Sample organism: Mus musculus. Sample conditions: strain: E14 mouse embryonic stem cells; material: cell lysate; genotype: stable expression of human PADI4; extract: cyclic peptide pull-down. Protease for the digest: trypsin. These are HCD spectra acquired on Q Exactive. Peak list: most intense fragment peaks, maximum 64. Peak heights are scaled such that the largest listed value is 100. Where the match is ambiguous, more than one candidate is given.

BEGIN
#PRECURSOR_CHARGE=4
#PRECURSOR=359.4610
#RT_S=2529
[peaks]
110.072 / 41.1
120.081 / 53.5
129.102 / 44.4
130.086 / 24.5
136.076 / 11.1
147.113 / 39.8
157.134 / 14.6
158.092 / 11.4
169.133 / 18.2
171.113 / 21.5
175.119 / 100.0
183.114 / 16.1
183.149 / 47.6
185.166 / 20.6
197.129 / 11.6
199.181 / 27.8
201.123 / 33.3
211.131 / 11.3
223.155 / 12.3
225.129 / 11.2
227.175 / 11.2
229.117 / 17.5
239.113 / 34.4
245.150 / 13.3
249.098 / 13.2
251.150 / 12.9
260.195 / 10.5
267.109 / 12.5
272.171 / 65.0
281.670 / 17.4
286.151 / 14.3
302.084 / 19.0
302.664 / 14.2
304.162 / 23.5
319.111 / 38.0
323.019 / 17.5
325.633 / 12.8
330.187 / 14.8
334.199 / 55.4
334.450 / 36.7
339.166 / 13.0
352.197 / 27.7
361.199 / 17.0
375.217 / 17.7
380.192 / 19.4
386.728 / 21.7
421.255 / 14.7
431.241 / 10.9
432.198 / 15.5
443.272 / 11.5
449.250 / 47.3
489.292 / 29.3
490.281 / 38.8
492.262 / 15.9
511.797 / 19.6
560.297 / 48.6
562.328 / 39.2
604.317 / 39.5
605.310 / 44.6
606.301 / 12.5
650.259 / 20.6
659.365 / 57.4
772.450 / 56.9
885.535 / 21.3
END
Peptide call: TPITHILVC(+57.02)RPK
Probability correct: 0.99
Modifications: carbamidomethylation on C9 | Formula: C64H111N19O16S | Matched intensity: 38% | Backbone bonds with an ion: 8 of 11 | Protein's organism: Mus musculus
Identified fragments: Imm-H (110.07); y1-H2O (129.10); y1-NH3 (130.09); y1 (147.11); a2 (171.11); y5++ (330.19); y11++++ (334.20); y11++++ isotope (334.45); internal-ITH (352.20); y9+++ (375.22); y6++ (386.73); y7++ (443.27); internal-PITH (449.25); y8++ (511.80); y4 (560.30); y9++ (562.33); y5 (659.37); y6 (772.45); y7 (885.54)